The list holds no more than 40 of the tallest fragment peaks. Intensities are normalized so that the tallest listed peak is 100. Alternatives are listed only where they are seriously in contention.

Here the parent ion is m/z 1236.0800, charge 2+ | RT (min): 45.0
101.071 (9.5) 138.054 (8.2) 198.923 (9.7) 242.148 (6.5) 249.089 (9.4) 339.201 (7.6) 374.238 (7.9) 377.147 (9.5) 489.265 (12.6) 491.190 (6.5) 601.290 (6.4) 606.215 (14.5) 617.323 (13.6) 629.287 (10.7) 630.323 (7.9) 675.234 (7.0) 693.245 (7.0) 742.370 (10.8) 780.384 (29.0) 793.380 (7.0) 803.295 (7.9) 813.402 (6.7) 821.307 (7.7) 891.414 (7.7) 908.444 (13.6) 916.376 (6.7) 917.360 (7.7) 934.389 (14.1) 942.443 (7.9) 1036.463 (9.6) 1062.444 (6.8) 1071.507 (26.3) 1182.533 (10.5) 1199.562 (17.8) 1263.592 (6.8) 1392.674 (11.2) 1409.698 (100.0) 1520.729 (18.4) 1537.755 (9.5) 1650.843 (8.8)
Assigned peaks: y11 (1409.70); y6 (780.38); y8 (1071.51); y12-NH3 (1520.73); y9 (1199.56); b5 (606.22); b8 (934.39); y5 (617.32); y7 (908.44); y4 (489.27); y11-NH3 (1392.67); y9-NH3 (1182.53); imm Q (101.07); b3 (377.15); y12 (1537.76); b2 (249.09); y13 (1650.84); int(PIQYQ) (630.32); y3 (374.24); b7-H2O (803.30); b7 (821.31); b8-NH3 (917.36); y7-NH3 (891.41); int(LQP) (339.20); int(PIQYQY) (793.38); b6-H2O (675.23); b6 (693.25); b9 (1062.44); b8-H2O (916.38); b4 (491.19); int(QL) (242.15)
Candidate: M[Oxidation]TQNDSQLQPIQYQYQDNIK
Reliability: 0.99
Lower-ranked matches: n/a
Molecular formula: C105H163N29O38S; Precursor mass error: +0.8 ppm; Matched intensity: 85%; Backbone bonds with an ion: 15 of 19; Organism: Homo sapiens; Precursor neutral mass: 2470.145 Da; Residues whose order the peaks leave open: M1-T2, P10-I11, N18-K20

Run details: Origin (species): Homo sapiens. Conditions of this sample: strain: HEK293; material: cells; extract: total proteome; method: SILAC labelling; fraction: 10. Digestion enzyme: trypsin. Fragmentation method: HCD.